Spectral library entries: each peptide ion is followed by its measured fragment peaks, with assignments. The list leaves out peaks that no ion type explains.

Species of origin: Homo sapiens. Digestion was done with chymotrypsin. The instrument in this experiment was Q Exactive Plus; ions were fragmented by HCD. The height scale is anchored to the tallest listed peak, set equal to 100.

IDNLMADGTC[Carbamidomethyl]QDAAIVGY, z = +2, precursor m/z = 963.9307
136.075 63 Y immonium
182.081 100 y1+
239.102 91 y2+
338.170 72 y3+
343.161 95 b3+
428.251 33 a4+
456.245 59 b4+
587.285 62 b5+
641.295 31 b6-NH3+
658.323 35 b6+
773.348 32 b7+
1476.607 32 b14+
Estimated confidence: 0.99